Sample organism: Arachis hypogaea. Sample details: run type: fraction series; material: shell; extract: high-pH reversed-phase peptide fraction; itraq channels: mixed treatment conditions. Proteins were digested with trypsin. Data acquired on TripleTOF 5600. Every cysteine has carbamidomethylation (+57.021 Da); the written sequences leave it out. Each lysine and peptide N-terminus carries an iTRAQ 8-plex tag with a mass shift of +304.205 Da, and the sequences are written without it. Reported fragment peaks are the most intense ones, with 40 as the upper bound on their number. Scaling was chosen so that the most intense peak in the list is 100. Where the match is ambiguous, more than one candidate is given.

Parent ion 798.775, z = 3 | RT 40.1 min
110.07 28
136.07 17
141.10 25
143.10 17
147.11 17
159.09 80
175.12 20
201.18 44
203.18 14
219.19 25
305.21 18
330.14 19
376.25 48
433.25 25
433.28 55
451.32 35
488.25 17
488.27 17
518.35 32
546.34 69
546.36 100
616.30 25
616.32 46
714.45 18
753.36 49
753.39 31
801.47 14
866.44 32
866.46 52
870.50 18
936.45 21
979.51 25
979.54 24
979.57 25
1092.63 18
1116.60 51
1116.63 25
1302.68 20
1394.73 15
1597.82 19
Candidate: AGLPASSIDWLLLHQANQR (99%)
PTMs: only the fixed ones; Explained intensity: 52%; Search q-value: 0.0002; Measured neutral mass: 2393.303 Da; Residues whose order the peaks leave open: P4-A5, S7-D9, A16-Q18
Assignments:
ion	m/z
imm(H)	110.07
imm(W)	159.09
y1	175.12
b1	376.25
b2	433.28
y4	488.27
a3	518.35
b3	546.36
y5	616.32
b5	714.45
y6	753.39
b6	801.47
y7	866.46
b7-18	870.50
y8	979.54
y9	1092.63
b9	1116.63
b10	1302.68